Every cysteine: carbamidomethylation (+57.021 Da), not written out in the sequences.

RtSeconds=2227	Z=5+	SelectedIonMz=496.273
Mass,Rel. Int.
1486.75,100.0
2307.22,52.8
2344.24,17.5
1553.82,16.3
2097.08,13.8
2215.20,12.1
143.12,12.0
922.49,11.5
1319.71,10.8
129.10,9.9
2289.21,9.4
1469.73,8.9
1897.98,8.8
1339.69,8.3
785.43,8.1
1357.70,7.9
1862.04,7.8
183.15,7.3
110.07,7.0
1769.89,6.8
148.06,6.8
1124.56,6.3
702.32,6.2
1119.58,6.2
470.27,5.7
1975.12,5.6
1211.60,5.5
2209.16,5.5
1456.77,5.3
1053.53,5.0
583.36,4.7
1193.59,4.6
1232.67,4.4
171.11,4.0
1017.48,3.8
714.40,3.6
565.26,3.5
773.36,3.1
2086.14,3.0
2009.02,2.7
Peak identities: 1119.58 y_10, 1232.67 y_11, 1319.71 y_12, 1456.77 y_13, 1553.82 y_14, 1769.89 y_16, 1897.98 y_17, 2097.08 y_19, 2307.22 y_21, 171.11 b_2, 2289.21 b_21, 2009.02 y_18-NH3, 143.12 a_2, 110.07 imm(H)
Interpretation: AVPIAQKSEPHSLSSEALMRRAV - 0.90
Mods: none
Elemental formula: C106H181N33O33S
Bonds covered: 10 of 22
Protein match: Diablo IAP-binding mitochondrial protein (DIABLO, Q9NR28)

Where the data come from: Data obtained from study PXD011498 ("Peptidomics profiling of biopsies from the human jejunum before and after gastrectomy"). Taxonomy: Homo sapiens. Experimental condition: material: jejunum biopsy tissue; extract: peptides, guanidine HCl homogenate, acetonitrile precipitation, HLB solid phase extraction, reduced and alkylated. No enzymatic digestion preceded the measurement of these peptides. Analysis was carried out on Q Exactive.